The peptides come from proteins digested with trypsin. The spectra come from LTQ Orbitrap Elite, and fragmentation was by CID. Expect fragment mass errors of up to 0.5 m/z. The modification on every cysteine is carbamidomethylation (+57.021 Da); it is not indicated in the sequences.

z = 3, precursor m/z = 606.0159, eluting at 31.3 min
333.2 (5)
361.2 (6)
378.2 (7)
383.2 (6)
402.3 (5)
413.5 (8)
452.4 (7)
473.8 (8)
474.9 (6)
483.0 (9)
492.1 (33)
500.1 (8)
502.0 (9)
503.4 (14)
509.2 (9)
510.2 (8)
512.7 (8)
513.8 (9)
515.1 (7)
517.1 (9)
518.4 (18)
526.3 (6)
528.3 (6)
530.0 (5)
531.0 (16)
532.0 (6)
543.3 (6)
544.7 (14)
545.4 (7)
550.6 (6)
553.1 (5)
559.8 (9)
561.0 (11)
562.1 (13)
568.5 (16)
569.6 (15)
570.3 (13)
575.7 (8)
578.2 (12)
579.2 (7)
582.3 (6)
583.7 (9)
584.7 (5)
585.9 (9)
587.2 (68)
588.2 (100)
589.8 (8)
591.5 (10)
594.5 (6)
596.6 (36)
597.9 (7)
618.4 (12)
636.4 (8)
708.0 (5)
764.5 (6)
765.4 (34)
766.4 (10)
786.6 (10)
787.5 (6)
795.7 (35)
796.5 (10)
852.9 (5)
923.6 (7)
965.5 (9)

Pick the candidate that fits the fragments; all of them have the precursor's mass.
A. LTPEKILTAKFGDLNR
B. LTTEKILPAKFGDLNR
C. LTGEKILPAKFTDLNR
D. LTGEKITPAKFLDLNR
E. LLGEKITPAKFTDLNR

E
Matched b and y ions: 7 for A, 6 for B, 14 for C, 5 for D and 16 for E.

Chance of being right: 0.99
Fragment annotation:
| m/z | ion |
|---|---|
| 795.7 | y14++ |
| 765.4 | y6 |
| 568.5 | y15+++ |
| 618.4 | y5 |
| 766.4 | y6 13C |
| 786.6 | y14-H2O++ |
| 483.0 | y8++ |
| 636.4 | b6-H2O |
| 923.6 | b9 |
| 764.5 | b14++ |
| 526.3 | b10++ |
| 708.0 | b13++ |
| 402.3 | y3 |